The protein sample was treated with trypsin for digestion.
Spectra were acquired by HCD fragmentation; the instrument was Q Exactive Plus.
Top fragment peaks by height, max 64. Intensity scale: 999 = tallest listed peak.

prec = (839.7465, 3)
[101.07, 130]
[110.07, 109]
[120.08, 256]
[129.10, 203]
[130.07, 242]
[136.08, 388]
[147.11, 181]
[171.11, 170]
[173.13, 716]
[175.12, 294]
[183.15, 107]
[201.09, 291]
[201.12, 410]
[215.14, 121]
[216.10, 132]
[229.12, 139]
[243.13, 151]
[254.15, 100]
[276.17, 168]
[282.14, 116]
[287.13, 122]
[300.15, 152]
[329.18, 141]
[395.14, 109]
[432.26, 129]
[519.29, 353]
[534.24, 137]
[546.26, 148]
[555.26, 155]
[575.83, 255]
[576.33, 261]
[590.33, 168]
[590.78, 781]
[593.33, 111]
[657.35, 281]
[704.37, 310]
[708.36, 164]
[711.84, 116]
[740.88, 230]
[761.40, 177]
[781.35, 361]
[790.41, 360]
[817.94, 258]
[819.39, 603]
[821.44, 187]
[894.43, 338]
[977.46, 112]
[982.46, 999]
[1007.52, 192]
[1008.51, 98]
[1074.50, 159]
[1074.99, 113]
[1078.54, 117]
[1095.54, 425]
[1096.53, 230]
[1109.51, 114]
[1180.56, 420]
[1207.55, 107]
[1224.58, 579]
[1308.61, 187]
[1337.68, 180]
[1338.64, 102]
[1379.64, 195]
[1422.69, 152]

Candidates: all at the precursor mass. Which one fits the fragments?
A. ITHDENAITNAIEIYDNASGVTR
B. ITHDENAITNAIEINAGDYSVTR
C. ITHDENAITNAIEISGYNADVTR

Candidate A: ITHDENAITNAIEIYDNASGVTR. Tally of matched b and y ions: 20 for A, 15 for B and 15 for C.

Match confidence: 0.99
Explained peaks:
| m/z | ion |
|---|---|
| 110.07 | immonium H |
| 136.08 | immonium Y |
| 173.13 | internal VT-CO |
| 175.12 | y1 |
| 201.12 | internal VT |
| 215.14 | b2 |
| 216.10 | internal TN |
| 243.13 | internal IE |
| 276.17 | y2 |
| 287.13 | internal TNA |
| 329.18 | internal ITN |
| 432.26 | y4 |
| 519.29 | y5 |
| 546.26 | b10-H2O++ |
| 555.26 | b10++ |
| 590.33 | y6 |
| 590.78 | b11++ |
| 704.37 | y7 |
| 711.84 | b13++ |
| 781.35 | b7 |
| 819.39 | y8 |
| 894.43 | b8 |
| 977.46 | b9-H2O |
| 982.46 | y9 |
| 1074.50 | y20-H2O++ |
| 1095.54 | y10 |
| 1109.51 | b10 |
| 1180.56 | b11 |
| 1207.55 | y11-NH3 |
| 1224.58 | y11 |
| 1337.68 | y12 |
| 1422.69 | b13 |